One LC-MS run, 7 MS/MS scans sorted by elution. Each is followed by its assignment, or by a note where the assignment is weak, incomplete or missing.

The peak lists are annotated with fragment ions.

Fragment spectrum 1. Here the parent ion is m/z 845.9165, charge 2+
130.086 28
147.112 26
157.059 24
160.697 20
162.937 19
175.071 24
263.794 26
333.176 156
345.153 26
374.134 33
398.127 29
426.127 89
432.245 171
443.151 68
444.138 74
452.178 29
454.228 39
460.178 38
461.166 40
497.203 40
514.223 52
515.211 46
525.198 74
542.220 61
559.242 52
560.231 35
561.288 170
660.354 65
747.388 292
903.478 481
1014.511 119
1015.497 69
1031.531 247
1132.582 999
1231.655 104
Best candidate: no confident match

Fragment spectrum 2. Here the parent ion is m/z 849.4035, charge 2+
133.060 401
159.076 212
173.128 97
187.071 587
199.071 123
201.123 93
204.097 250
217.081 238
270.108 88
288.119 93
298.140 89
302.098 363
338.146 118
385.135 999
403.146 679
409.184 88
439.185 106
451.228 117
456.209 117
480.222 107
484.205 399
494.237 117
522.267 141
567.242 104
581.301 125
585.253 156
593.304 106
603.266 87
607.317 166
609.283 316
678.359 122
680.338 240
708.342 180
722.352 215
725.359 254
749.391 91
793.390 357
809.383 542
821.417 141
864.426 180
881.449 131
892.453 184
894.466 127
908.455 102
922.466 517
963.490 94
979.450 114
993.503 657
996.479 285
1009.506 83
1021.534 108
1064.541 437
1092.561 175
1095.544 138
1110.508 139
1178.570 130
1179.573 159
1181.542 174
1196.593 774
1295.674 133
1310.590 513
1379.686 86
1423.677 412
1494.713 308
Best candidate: unassigned

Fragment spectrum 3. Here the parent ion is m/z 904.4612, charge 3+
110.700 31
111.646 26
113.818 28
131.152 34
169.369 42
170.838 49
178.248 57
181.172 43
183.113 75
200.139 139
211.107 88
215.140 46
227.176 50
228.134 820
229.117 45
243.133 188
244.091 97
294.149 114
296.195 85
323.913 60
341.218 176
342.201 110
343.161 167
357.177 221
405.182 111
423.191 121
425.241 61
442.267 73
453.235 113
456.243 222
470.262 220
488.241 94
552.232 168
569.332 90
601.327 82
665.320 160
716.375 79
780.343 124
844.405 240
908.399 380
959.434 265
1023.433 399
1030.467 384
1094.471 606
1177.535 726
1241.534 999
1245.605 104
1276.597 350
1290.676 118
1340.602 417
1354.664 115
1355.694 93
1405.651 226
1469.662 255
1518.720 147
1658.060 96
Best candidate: no reliable match

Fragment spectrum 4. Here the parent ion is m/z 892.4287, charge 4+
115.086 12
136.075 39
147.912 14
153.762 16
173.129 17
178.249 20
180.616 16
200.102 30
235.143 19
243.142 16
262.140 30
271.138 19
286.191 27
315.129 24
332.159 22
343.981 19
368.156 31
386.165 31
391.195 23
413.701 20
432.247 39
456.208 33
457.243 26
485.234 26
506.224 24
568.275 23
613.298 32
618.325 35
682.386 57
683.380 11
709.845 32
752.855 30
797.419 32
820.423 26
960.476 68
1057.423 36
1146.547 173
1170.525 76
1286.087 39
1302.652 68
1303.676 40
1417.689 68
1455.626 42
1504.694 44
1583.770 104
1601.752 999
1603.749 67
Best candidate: not identified

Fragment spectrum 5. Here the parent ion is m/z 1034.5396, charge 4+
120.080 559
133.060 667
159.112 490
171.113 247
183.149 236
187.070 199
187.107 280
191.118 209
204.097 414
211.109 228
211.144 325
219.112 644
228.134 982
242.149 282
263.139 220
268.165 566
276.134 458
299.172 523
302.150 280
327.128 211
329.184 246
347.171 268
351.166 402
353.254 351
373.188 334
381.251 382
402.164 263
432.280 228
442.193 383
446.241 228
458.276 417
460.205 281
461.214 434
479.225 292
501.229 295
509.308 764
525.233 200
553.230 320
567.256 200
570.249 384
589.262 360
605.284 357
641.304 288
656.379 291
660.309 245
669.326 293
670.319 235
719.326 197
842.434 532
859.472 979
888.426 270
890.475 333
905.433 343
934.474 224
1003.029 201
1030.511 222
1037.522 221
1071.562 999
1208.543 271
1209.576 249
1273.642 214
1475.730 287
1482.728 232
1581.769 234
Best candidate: none found

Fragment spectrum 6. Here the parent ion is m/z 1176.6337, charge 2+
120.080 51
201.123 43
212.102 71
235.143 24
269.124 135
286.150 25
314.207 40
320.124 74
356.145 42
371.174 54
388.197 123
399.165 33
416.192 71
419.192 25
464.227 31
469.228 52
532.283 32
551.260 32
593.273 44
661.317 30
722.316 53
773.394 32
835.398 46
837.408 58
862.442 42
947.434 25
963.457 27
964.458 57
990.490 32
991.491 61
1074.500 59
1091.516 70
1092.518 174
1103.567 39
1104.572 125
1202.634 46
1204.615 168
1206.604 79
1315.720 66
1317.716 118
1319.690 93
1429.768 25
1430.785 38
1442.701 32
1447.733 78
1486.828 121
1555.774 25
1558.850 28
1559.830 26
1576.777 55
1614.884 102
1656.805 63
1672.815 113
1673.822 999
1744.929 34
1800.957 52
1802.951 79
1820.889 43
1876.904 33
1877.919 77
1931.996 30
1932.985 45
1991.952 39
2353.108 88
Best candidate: not identified

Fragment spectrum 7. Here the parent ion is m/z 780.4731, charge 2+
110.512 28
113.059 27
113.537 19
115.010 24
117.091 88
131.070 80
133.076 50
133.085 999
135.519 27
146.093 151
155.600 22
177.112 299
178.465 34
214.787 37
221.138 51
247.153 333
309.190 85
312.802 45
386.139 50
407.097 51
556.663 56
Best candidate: none found

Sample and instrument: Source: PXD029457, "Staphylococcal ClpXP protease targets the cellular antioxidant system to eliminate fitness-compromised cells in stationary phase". The sample was sourced from Staphylococcus aureus. The protease here was trypsin. MS/MS acquired on Orbitrap Fusion Lumos.